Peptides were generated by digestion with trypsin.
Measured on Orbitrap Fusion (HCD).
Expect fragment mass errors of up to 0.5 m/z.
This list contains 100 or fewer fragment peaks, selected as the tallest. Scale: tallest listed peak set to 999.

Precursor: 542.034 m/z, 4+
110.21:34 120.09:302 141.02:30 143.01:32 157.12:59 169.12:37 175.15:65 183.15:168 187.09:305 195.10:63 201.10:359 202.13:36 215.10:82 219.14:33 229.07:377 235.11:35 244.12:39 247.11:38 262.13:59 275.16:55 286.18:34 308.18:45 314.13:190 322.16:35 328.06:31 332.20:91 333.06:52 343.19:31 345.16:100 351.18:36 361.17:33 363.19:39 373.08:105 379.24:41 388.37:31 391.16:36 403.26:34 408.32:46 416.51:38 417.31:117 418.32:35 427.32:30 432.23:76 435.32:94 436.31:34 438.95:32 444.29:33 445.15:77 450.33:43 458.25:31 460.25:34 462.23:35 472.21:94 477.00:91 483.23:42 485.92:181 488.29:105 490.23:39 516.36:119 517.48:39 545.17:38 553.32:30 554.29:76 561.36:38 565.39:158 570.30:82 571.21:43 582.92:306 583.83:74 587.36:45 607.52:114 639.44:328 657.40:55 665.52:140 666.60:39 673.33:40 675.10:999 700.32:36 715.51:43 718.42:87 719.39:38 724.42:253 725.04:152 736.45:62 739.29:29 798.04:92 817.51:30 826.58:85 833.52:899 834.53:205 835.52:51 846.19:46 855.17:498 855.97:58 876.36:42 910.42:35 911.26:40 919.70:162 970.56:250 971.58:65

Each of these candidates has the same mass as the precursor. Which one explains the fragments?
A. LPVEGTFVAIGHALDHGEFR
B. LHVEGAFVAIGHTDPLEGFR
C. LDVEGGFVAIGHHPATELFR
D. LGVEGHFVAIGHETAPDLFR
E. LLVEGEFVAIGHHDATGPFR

It's C: LDVEGGFVAIGHHPATELFR.

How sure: high, 99%
Fragment matches: [(175.15, "y1"), (322.16, "y2"), (435.32, "y3"), (665.52, "y5"), (736.45, "y6"), (833.52, "y7"), (970.56, "y8"), (485.92, "y8²⁺"), (582.92, "y10²⁺"), (639.44, "y11²⁺"), (675.10, "y12²⁺"), (724.42, "y13²⁺"), (798.04, "y14²⁺"), (826.58, "y15²⁺"), (855.17, "y16²⁺"), (919.70, "y17²⁺"), (229.07, "b2"), (718.42, "b7"), (201.10, "a2"), (417.31, "y3-H2O or y7²⁺"), (110.21, "imm(H)"), (120.09, "imm(F)"), (436.31, "y3 M+1"), (666.60, "y5 M+1"), (834.53, "y7 M+1"), (971.58, "y8 M+1")]